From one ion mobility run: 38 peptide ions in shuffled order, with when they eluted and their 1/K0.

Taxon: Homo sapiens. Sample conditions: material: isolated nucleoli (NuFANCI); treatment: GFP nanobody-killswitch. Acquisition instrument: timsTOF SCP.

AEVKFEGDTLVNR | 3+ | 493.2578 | 27.5 min | 0.799
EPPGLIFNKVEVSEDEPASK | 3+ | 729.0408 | 37.6 min | 0.906
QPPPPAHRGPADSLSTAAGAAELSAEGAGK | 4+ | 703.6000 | 30.2 min | 0.966
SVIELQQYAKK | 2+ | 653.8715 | 26.4 min | 0.982
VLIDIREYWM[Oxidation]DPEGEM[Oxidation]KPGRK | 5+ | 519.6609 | 40.0 min | 0.756
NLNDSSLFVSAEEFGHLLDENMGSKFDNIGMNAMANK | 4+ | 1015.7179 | 62.4 min | 1.218
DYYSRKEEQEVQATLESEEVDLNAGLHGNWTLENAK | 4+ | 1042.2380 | 51.7 min | 1.001
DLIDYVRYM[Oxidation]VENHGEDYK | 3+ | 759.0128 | 45.7 min | 0.964
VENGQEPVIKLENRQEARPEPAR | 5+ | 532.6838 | 21.3 min | 0.839
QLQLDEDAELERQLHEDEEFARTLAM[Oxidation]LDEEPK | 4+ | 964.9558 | 55.8 min | 1.148
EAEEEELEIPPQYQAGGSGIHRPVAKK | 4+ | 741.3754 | 28.5 min | 0.940
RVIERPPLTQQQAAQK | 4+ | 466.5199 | 16.7 min | 0.772
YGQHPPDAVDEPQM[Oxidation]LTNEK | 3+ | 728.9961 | 23.8 min | 0.864
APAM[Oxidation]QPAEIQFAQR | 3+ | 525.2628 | 27.5 min | 0.819
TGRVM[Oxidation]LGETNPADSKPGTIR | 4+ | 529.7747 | 20.7 min | 0.823
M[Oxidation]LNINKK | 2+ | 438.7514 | 11.7 min | 0.775
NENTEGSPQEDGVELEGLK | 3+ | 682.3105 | 30.9 min | 0.898
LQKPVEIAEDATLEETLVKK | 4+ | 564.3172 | 38.8 min | 0.889
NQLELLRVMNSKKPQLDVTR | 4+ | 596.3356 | 37.7 min | 0.902
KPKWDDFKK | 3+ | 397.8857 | 14.5 min | 0.696
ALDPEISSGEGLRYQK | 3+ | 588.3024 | 28.0 min | 0.867
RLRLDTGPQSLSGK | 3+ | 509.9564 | 21.8 min | 0.785
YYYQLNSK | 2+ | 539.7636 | 21.9 min | 0.866
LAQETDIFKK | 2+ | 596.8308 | 23.9 min | 0.933
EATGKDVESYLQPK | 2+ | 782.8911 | 26.6 min | 1.103
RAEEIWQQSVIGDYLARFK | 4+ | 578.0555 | 51.2 min | 0.850
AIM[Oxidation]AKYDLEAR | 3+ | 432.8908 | 21.3 min | 0.773
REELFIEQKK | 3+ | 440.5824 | 18.9 min | 0.734
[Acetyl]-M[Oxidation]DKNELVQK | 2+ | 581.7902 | 14.6 min | 0.903
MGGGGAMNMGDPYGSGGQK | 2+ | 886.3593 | 24.5 min | 1.062
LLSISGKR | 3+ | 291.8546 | 18.1 min | 0.651
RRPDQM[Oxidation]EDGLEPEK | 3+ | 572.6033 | 13.0 min | 0.813
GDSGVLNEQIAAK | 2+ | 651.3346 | 24.6 min | 0.947
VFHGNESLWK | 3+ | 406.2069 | 25.5 min | 0.728
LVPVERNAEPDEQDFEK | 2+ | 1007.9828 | 25.9 min | 1.198
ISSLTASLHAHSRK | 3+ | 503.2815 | 15.7 min | 0.794
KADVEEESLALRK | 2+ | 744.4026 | 19.3 min | 1.036
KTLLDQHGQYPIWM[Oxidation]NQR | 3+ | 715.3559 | 31.9 min | 0.883